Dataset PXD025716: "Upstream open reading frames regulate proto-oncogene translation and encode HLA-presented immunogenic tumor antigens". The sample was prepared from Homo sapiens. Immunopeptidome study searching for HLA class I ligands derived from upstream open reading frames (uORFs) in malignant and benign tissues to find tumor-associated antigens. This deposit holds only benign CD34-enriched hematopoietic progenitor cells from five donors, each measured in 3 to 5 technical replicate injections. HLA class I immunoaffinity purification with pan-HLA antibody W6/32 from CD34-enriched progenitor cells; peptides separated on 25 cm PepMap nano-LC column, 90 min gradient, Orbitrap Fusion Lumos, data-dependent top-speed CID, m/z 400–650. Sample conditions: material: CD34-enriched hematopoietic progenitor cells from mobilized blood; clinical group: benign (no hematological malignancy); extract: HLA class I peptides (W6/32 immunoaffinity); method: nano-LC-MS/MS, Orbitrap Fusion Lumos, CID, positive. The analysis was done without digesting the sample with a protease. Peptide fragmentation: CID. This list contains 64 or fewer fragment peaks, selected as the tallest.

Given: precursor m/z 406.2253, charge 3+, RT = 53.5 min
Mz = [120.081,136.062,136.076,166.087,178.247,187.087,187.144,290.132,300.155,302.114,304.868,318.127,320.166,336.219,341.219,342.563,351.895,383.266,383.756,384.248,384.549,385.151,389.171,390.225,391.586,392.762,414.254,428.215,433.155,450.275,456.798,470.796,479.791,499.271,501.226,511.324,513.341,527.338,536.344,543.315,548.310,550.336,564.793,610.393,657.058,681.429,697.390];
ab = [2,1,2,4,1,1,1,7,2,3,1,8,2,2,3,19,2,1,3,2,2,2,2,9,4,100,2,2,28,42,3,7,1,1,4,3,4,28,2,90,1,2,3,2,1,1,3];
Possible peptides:
1. MWDQRLVRL (fairly high, 90%)
PTMs: none
Formula: C54H89N17O13S
Monoisotopic mass: 1215.6546 Da
Backbone bonds with an ion: 3 of 8
Protein: Rho GTPase-activating protein 11A (ARHGAP11A, Q6P4F7)
Protein positions: 1-9
Species: Homo sapiens
Precursor neutral mass: 1215.654 Da
Residues the ladder does not order: Q4-L9
Peaks accounted for: 392.76 -> y6^2; 450.28 -> y7^2; 543.32 -> y8^2; 318.13 -> b2; 433.16 -> b3; 384.25 -> y6-NH3^2; 290.13 -> a2; 302.11 -> internal-WD